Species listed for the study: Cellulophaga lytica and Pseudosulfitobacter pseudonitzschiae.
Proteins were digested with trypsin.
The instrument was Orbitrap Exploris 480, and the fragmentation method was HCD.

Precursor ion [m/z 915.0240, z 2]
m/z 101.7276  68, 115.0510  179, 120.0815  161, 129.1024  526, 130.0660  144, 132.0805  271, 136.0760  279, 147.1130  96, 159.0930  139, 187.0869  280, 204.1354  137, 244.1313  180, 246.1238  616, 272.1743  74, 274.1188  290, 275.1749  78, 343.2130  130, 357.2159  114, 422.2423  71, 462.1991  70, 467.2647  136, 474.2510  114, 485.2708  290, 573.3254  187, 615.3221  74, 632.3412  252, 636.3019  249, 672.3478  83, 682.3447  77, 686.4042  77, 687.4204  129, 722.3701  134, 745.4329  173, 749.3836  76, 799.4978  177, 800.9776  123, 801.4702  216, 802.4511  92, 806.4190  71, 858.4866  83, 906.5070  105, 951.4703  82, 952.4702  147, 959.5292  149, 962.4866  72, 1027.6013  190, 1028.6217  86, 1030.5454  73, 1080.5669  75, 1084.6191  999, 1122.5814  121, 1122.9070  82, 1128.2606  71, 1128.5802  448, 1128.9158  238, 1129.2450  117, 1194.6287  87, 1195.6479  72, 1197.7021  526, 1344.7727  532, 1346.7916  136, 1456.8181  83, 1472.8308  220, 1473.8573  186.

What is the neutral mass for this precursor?
It comes to 1828.033 Da, via (m/z − 1.00728) × 2.

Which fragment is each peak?
m/z 272.1743: y2 +PR
m/z 343.2130: y3 +A
m/z 474.2510: y4 +M
m/z 573.3254: y5 +V
m/z 686.4042: y6 +I
m/z 799.4978: y7 +L
m/z 1027.6013: y9 +ID
m/z 1084.6191: y10 +G
m/z 1197.7021: y11 +L
m/z 1344.7727: y12 +F
m/z 1472.8308: y13 +Q
m/z 800.9776: y14 2+ +K
m/z 858.4866: y15 2+ +D
m/z 357.2159: b3 +IDK
m/z 485.2708: b4 +Q
m/z 632.3412: b5 +F
m/z 745.4329: b6 +L
m/z 802.4511: b7 +G
m/z 1030.5454: b9 +ID
m/z 467.2647: b4-H2O
m/z 615.3221: b5-NH3
m/z 906.5070: precursor-NH3 2+
m/z 244.1313: DK internal
m/z 120.0815: imm. F

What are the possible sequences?
IDKQFLGIDLIVMAPR
Chance of being right: 0.99
Other candidates: nothing close

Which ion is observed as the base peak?
The ion at m/z 1084.6191 is y10, corresponding to the last 10 residues (GIDLIVMAPR), charge 1+.

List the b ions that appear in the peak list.
b3, b4, b5, b6, b7 and b9.